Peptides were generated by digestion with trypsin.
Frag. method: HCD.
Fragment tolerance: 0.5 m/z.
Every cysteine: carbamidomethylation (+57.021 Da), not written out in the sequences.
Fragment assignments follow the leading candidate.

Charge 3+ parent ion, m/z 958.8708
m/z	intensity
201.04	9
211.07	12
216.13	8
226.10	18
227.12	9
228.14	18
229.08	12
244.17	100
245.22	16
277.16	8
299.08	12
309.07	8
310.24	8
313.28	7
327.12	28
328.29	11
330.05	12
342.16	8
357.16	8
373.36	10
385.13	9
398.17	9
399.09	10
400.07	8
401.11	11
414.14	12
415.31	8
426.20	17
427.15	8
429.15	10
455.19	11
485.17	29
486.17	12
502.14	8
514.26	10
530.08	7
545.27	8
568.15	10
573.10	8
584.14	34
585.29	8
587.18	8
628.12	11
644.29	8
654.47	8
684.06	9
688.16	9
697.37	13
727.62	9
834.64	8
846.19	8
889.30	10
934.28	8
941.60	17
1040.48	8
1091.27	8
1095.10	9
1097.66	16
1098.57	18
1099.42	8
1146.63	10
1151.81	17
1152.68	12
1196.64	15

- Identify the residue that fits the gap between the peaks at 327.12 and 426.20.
  Subtraction gives 99.08, which matches the residue mass of valine (V) (99.07).

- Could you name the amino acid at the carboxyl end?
  Lysine, written K.

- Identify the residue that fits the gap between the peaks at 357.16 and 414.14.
  Gap of 56.98 observed, consistent with residue mass 57.02 for glycine (G).

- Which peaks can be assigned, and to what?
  [(244.17, "y2"), (357.16, "y3"), (414.14, "y4"), (485.17, "y5"), (584.14, "y6"), (697.37, "y7"), (1040.48, "y10"), (1097.66, "y11"), (727.62, "y14(2+)"), (1151.81, "y22(2+)"), (228.14, "b2"), (327.12, "b3"), (426.20, "b4"), (889.30, "b16(2+)"), (226.10, "y2-18"), (211.07, "b2-17"), (309.07, "b3-18"), (299.08, "a3"), (398.17, "a4"), (545.27, "a5"), (486.17, "y5 isotope"), (585.29, "y6 isotope")]

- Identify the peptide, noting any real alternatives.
  KVVVFDFGSLDTLDKLGLDDIVAGLPK (confidence 0.99)

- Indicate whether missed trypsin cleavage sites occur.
  2 skipped, after K1 and K15.

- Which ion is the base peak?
  The signal at m/z 244.17 is annotated y2: the last 2 residues (PK), charge 1+.

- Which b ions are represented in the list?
  b2, b3, b4 and b16.

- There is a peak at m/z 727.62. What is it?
  Assignment for m/z 727.62: y14(2+), i.e. the last 14 residues (DKLGLDDIVAGLPK), charge 2+.